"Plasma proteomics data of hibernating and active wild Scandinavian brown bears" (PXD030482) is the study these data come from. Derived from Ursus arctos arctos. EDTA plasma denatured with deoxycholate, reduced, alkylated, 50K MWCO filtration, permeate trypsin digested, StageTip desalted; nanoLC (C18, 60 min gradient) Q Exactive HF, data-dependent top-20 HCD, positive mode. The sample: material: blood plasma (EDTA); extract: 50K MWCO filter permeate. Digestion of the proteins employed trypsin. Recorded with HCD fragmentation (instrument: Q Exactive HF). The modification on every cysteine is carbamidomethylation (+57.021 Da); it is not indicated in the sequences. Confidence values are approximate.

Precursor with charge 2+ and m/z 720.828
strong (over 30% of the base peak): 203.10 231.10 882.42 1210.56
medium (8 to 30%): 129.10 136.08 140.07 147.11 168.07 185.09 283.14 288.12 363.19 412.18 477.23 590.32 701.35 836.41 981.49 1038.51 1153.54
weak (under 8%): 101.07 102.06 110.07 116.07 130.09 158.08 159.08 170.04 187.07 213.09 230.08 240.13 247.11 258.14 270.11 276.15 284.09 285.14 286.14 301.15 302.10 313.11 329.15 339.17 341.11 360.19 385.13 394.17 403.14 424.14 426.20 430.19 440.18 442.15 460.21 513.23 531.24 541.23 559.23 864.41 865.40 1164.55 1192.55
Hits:
- TEGDGVYT[Formyl]LNSEK (confidence 90%)
Modified residues: formylation on T8
Elemental formula: C60H93N15O26
Theoretical neutral mass: 1439.6416 Da
Intensity explained: 76%
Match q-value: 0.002
Order taken from the database: T1-E2, Y7-T8
Ion assignments:
203.10,a2
882.42,y7
1210.56,y11
231.10,b2
1038.51,y9
701.35,y6-H2O
129.10,y1-H2O
477.23,y4
363.19,y3
590.32,y5
1153.54,y10
147.11,y1
288.12,b3
981.49,y8
136.08,immonium Y
541.23,b6-H2O
442.15,b5-H2O
270.11,b3-H2O
403.14,b4
130.09,y1-NH3
102.06,immonium E
159.08,EG-CO internal
531.24,a6
1192.55,y11-H2O
258.14,y2-H2O
865.40,y7-NH3
284.09,EGD-H2O internal
230.08,GDG internal
864.41,y7-H2O
385.13,b4-H2O
329.15,GDGV internal
213.09,b2-H2O
187.07,EG internal
276.15,y2
559.23,b6
302.10,EGD internal